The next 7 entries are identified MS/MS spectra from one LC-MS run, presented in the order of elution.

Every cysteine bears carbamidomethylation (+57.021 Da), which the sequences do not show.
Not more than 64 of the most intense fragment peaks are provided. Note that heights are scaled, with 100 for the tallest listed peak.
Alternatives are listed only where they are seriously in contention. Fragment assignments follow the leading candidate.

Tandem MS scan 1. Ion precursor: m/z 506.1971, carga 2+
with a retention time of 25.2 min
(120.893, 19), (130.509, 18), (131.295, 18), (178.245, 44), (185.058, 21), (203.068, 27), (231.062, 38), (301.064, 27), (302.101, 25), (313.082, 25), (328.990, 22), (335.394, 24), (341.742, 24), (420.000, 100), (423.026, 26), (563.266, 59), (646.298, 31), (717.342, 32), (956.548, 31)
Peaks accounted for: 563.27 -> y(4), 231.06 -> b(2), 302.10 -> b(3), 646.30 -> y(5)-CH4SO, 203.07 -> a(2)
ID: DDAM[Oxidation]ECVR (prob. 0.90)
Calculated mass: 1010.3797 Da
Matched intensity: 29%
Bond coverage: 3 of 7
Species: Caenorhabditis elegans
Neutral mass: 1010.380 Da

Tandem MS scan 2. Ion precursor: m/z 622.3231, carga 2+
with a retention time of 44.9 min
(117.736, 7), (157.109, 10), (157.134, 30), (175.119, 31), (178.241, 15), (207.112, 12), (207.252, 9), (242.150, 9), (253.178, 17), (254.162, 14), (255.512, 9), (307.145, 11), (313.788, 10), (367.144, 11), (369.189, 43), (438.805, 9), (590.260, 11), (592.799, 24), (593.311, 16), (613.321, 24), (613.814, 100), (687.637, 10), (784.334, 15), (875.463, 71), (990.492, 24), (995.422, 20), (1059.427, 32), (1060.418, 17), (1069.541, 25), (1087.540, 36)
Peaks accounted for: 175.12 -> y(1), 875.46 -> y(8), 990.49 -> y(9), 1087.54 -> y(10), 254.16 -> b(2), 369.19 -> b(3), 157.11 -> y(1)-H2O, 613.32 -> prec-H2O++, 613.81 -> prec-NH3++
ID: RPDSVLGNTER (prob. 0.90)
Calculated mass: 1242.6317 Da
Matched intensity: 53%
Bond coverage: 4 of 10
Species: Caenorhabditis elegans
Neutral mass: 1242.632 Da

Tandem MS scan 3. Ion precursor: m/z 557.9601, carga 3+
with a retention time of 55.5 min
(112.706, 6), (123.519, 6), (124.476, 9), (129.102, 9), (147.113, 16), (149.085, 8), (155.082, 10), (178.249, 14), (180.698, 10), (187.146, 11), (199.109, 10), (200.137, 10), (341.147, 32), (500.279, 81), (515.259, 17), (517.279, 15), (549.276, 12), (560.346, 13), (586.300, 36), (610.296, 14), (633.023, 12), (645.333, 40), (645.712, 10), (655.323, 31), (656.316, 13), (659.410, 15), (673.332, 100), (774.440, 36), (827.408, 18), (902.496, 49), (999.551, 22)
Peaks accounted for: 147.11 -> y(1), 560.35 -> y(5), 659.41 -> y(6), 774.44 -> y(7), 902.50 -> y(9), 999.55 -> y(10), 500.28 -> y(10)++, 515.26 -> b(4), 586.30 -> b(5), 673.33 -> b(6), 827.41 -> b(8), 656.32 -> b(13)++, 129.10 -> y(1)-H2O, 655.32 -> b(6)-H2O, 645.33 -> a(6), 155.08 -> int PG, 341.15 -> int PGAD
ID: RQTEASPGADVQATIK (prob. 0.99)
Calculated mass: 1670.8588 Da
Matched intensity: 79%
Bond coverage: 10 of 15
Species: Caenorhabditis elegans
Neutral mass: 1670.858 Da

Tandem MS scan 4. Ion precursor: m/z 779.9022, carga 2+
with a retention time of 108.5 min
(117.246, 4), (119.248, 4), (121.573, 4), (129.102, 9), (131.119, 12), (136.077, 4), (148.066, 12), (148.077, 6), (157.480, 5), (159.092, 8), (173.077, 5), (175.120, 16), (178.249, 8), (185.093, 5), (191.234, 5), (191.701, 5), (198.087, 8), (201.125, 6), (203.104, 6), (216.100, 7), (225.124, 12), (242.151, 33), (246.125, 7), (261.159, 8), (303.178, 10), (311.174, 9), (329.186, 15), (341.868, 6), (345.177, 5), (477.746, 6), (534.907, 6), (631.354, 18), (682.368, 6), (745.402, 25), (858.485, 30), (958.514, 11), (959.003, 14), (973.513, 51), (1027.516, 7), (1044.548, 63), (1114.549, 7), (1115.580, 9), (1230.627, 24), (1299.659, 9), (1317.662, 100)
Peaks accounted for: 175.12 -> y(1), 303.18 -> y(2), 631.35 -> y(5), 745.40 -> y(6), 858.49 -> y(7), 973.51 -> y(8), 1044.55 -> y(9), 1230.63 -> y(10), 1317.66 -> y(11), 242.15 -> b(2), 329.19 -> b(3), 1027.52 -> y(9)-NH3, 1299.66 -> y(11)-H2O, 225.12 -> b(2)-NH3, 311.17 -> b(3)-H2O, 198.09 -> int QS-H2O, 216.10 -> int QS, 159.09 -> imm(W)
ID: LQSWADLNSQIQR (prob. 0.99)
Calculated mass: 1557.7900 Da
Matched intensity: 70%
Bond coverage: 9 of 12
Species: Caenorhabditis elegans
Neutral mass: 1557.790 Da

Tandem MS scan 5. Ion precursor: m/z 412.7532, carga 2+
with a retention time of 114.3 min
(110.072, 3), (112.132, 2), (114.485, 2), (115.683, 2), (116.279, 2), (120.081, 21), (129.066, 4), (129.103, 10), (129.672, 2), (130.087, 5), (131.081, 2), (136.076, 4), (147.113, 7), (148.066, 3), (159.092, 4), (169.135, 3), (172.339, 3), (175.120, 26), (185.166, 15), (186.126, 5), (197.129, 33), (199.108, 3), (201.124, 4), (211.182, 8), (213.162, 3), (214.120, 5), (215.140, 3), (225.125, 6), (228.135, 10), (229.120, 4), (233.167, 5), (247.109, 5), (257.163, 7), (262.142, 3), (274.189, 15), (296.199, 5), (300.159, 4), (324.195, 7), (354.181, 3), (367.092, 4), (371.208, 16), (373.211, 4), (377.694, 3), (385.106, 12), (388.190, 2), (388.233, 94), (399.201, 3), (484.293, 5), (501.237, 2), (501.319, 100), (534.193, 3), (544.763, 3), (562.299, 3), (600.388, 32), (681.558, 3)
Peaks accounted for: 175.12 -> y(1), 274.19 -> y(2), 388.23 -> y(3), 501.32 -> y(4), 600.39 -> y(5), 225.13 -> b(2), 324.20 -> b(3), 257.16 -> y(2)-NH3, 371.21 -> y(3)-NH3, 484.29 -> y(4)-NH3, 197.13 -> a(2), 296.20 -> a(3), 185.17 -> int IV-CO, 186.13 -> int NV-CO, 213.16 -> int IV, 214.12 -> int NV, 228.14 -> int IN
ID: [Gln->pyro-Glu]-QIVINVR (prob. 0.99)
Calculated mass: 823.4916 Da
Matched intensity: 70%
Bond coverage: 5 of 6
Species: Caenorhabditis elegans
Neutral mass: 823.492 Da

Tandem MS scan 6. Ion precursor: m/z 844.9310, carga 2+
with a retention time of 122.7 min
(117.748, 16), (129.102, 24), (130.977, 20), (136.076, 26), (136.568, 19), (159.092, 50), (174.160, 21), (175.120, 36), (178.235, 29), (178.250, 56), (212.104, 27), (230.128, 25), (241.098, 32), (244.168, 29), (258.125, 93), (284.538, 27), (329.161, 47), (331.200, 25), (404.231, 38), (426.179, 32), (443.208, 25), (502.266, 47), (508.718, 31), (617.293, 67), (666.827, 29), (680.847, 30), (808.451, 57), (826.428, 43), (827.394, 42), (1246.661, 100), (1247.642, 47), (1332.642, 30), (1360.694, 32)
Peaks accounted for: 404.23 -> y(3), 808.45 -> y(6), 1246.66 -> y(10), 1360.69 -> y(11), 680.85 -> y(11)++, 258.13 -> b(2), 329.16 -> b(3), 443.21 -> b(4), 129.10 -> y(1)-H2O, 426.18 -> b(4)-NH3, 230.13 -> a(2), 212.10 -> int NP, 136.08 -> imm(Y), 159.09 -> imm(W)
ID: WAANPNVQYLQWAK (prob. 0.90)
Calculated mass: 1687.8471 Da
Matched intensity: 48%
Bond coverage: 5 of 13
Species: Caenorhabditis elegans
Neutral mass: 1687.847 Da

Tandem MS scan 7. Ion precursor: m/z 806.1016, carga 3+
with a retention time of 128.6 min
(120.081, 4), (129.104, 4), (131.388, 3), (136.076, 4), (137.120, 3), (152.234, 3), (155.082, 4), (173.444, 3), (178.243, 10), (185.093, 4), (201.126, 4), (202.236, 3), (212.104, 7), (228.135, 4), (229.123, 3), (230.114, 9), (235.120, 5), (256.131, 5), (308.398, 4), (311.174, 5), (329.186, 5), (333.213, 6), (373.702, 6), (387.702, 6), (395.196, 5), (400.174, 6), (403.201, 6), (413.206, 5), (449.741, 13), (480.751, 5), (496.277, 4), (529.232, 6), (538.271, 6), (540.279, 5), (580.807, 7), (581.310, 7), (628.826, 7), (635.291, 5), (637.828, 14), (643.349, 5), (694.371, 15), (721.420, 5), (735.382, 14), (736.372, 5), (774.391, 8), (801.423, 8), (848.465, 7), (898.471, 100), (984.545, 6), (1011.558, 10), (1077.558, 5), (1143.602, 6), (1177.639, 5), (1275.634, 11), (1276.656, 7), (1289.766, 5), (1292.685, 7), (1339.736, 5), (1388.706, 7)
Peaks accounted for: 333.21 -> y(3), 496.28 -> y(4), 643.35 -> y(5), 801.42 -> y(7), 898.47 -> y(8), 449.74 -> y(8)++, 1011.56 -> y(9), 1339.74 -> y(12), 230.11 -> b(2), 329.19 -> b(3), 1077.56 -> b(10), 1292.69 -> b(12), 129.10 -> y(1)-H2O, 212.10 -> b(2)-H2O, 311.17 -> b(3)-H2O, 413.21 -> b(4)-NH3, 540.28 -> b(5)-H2O, 774.39 -> b(7)-H2O, 387.70 -> b(7)-H2O++, 480.75 -> b(9)-H2O++, 580.81 -> b(11)-H2O++, 581.31 -> b(11)-NH3++, 1275.63 -> b(12)-NH3, 637.83 -> b(12)-H2O++, 1388.71 -> b(13)-NH3, 694.37 -> b(13)-H2O++, 155.08 -> int PG, 201.13 -> int TV, 228.14 -> int NL, 235.12 -> int PH, 256.13 -> int PGT, 403.20 -> int PGTF, 120.08 -> imm(F), 136.08 -> imm(Y)
ID: QTVTQPHVSVTNLLPGTFYSVK (prob. 0.90)
Calculated mass: 2415.2798 Da
Matched intensity: 70%
Bond coverage: 10 of 21
Species: Caenorhabditis elegans
Neutral mass: 2415.283 Da

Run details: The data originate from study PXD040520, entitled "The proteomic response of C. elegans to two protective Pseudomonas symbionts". The sample was prepared from Caenorhabditis elegans. Recorded for this sample: material: whole body; genotype: wild type; treatment: Pseudomonas lurida MYb11; time: 12 h post L4 (young adult); medium: peptone-free medium plates. Peptides were generated by digestion with trypsin. Fragmentation by HCD; spectra measured on Orbitrap Fusion Lumos.